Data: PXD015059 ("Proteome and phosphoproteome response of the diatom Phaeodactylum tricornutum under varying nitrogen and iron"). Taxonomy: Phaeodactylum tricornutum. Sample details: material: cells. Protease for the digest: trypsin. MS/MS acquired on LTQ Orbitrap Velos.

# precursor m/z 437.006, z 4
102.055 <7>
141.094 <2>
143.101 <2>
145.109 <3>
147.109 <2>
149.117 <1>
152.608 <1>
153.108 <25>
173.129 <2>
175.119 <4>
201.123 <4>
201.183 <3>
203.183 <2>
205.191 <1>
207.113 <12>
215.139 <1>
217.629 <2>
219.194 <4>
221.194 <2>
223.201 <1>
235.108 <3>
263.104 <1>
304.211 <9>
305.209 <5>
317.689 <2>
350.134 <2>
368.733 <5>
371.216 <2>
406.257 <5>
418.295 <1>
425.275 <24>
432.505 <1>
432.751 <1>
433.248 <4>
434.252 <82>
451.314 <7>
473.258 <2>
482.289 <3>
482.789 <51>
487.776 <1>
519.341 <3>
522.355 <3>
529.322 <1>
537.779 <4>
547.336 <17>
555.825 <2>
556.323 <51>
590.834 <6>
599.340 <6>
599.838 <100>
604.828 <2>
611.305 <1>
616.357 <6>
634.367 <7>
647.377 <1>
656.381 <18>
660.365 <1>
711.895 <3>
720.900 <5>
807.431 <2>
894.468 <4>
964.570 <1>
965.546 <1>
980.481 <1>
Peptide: (itraq8)-EISFDLEK(itraq8)R (confident, 99%)
Modified residues: an iTRAQ 8-plex tag on the N-terminus and an iTRAQ 8-plex tag on K8
Formula: C64[13C]14H129N19[15N]2O23
Backbone bonds with an ion: 8 of 8
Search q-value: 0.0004
Source protein: Prohibitin (PHATRDRAFT_12799, B7G0J8)
Residues: 125-133
Taxon: Phaeodactylum tricornutum
Neutral mass: 1743.995 Da
Fragment ions:
102.055 <7> <immonium E>
141.094 <2> <?>
143.101 <2> <?>
145.109 <3> <?>
147.109 <2> <?>
149.117 <1> <?>
152.608 <1> <?>
153.108 <25> <?>
173.129 <2> <int(IS-CO)>
175.119 <4> <y_1>
201.123 <4> <int(IS)>
201.183 <3> <?>
203.183 <2> <?>
205.191 <1> <?>
207.113 <12> <int(SF-CO)>
215.139 <1> <?>
217.629 <2> <?>
219.194 <4> <?>
221.194 <2> <?>
223.201 <1> <?>
235.108 <3> <int(SF)>
263.104 <1> <int(FD)>
304.211 <9> <y_2^2+>
305.209 <5> <tag ion>
317.689 <2> <?>
350.134 <2> <int(SFD)>
368.733 <5> <y_3^2+>
371.216 <2> <y_6^3+>
406.257 <5> <a_1>
418.295 <1> <?>
425.275 <24> <y_4^2+>
432.505 <1> <prec-H2O^4+>
432.751 <1> <prec-NH3^4+>
433.248 <4> <?>
434.252 <82> <b_1>
451.314 <7> <?>
473.258 <2> <?>
482.289 <3> <?>
482.789 <51> <y_5^2+>
487.776 <1> <?>
519.341 <3> <a_2>
522.355 <3> <?>
529.322 <1> <b_2-H2O>
537.779 <4> <?>
547.336 <17> <b_2>
555.825 <2> <?>
556.323 <51> <y_6^2+>
590.834 <6> <y_7-H2O^2+>
599.340 <6> <?>
599.838 <100> <y_7^2+>
604.828 <2> <?>
611.305 <1> <?>
616.357 <6> <b_3-H2O>
634.367 <7> <b_3>
647.377 <1> <y_8-H2O^2+>
656.381 <18> <y_8^2+>
660.365 <1> <?>
711.895 <3> <?>
720.900 <5> <?>
807.431 <2> <?>
894.468 <4> <?>
964.570 <1> <y_5>
965.546 <1> <?>
980.481 <1> <?>